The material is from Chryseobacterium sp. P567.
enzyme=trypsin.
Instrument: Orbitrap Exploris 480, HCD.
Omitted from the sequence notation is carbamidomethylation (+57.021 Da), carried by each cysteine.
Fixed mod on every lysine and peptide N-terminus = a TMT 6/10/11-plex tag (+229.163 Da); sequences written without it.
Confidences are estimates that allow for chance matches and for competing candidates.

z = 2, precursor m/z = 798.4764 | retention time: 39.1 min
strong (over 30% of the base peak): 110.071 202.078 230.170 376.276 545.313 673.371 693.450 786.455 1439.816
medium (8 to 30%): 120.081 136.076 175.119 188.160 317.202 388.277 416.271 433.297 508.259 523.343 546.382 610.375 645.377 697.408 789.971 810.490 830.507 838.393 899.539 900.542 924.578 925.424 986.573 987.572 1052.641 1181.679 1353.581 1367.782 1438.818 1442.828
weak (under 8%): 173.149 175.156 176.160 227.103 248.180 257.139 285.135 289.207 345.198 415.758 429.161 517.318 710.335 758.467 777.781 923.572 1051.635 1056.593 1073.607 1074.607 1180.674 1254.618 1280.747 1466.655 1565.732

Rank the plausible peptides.
SVEQILSSFK (high)

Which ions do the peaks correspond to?
immonium F at 120.081, cleaved tag at 230.170, a1 at 289.207, b1 at 317.202, y1 at 376.276, a2 at 388.277, b2 at 416.271, a3 at 517.318, y2 at 523.343, b3 at 545.313, y3 at 610.375, a4 at 645.377, b4 at 673.371, y4 at 697.408, b5 at 786.455, y5 at 810.490, b6 at 899.539, b6 13C at 900.542, y6 at 923.572, b7 at 986.573, b7 13C at 987.572, y7 at 1051.635, b8 at 1073.607, b8 13C at 1074.607, y8 at 1180.674

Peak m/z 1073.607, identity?
What appears at m/z 1073.607 is b8, namely the first 8 residues (SVEQILSS), charge 1+.